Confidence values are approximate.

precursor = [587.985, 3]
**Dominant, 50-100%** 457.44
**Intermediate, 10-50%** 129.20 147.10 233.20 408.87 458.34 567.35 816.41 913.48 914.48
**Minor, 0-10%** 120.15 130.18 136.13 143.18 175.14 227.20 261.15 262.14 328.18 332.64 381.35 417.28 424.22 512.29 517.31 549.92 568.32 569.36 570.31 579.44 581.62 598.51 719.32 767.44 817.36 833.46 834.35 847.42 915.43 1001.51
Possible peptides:
* ERAPLPPPAPSQFQAR 0.99
Chemical formula: C79H124N24O22; Calculated monoisotopic mass: 1760.9322 Da; Explained intensity: 30%; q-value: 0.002; From protein: Neurosecretory protein VGF (VGF, O15240); Position in protein: 219-234; Taxon: Homo sapiens; Measured neutral mass: 1760.933 Da; Residues whose order the peaks leave open: E1-L5, P8-A9, P10-Q12, F13-A15
Fragment assignments: [(120.15, "immonium F"), (175.14, "y1"), (261.15, "y4^2"), (332.64, "b6^2"), (381.35, "b7^2"), (417.28, "y7^2"), (549.92, "y10^2"), (567.35, "b5"), (568.32, "b5+i"), (598.51, "y11^2"), (719.32, "y6-NH3"), (816.41, "y7-NH3"), (817.36, "y7-NH3+i"), (833.46, "y7"), (834.35, "y7+i"), (1001.51, "y9")]

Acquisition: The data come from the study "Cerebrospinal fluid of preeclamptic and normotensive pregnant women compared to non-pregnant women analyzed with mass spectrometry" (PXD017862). The biological material was derived from Homo sapiens. The study asks whether pregnancy-related proteins in cerebrospinal fluid are associated with preeclampsia. CSF collected at spinal anesthesia from preeclamptic women, normotensive pregnant women and non-pregnant women was compared by label-free proteomics. Conditions of this sample: material: cerebrospinal fluid; clinical group: non-pregnant. The peptides result from digestion with trypsin. MS/MS on Orbitrap Fusion Lumos, fragmentation by HCD. Low-resolution MS/MS; allow 0.5 m/z on fragment masses.